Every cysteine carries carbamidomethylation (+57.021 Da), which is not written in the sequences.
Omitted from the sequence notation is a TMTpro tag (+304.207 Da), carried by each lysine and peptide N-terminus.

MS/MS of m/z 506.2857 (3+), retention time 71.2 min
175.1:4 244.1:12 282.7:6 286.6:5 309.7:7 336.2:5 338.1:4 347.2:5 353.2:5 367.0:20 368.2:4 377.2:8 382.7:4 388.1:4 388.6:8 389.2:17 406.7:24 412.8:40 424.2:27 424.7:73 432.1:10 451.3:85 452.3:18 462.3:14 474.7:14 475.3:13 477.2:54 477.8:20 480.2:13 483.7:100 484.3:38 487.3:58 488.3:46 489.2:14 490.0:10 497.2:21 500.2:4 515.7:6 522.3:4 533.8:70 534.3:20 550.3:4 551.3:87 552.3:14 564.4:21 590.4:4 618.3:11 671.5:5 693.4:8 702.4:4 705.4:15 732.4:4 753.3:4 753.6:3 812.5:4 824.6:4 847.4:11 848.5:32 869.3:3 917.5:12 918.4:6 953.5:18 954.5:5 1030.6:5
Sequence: FVPGPDLPTGGR (high, 99%)
Elemental formula: C63[13C]7H110N16[15N]2O19; Theoretical neutral mass: 1515.8370 Da; Matched intensity: 34%; Backbone bonds with an ion: 7 of 11; Protein: DNA topoisomerase (ATP-hydrolyzing) (KY5_5972c, A0A291QGQ2); Position in protein: 223-234; Order not shown by the fragments: F1-V2, P5-D6, T9-G11
Explained peaks:
175.1: y1
244.1: y5++
406.7: y8++
424.2: a1
474.7: y10-H2O++
483.7: y10++
487.3: y5
515.7: b7++
551.3: b2
552.3: b2 isotope
564.4: b8++
705.4: b4
812.5: y8
869.3: y9
917.5: b6
918.4: b6 isotope
1030.6: b7

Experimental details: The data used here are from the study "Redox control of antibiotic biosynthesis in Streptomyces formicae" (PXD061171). The biological source of the sample is Streptomyces formicae. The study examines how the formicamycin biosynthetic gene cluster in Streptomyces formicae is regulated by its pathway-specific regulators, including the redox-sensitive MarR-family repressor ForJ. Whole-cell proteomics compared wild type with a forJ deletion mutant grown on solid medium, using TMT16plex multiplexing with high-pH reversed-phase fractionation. The sample: material: whole-cell biomass; medium: SFM agar; time: 5 days growth. Protease: trypsin. Measured on Orbitrap Eclipse (CID). Fragment m/z values are accurate only to about 0.5.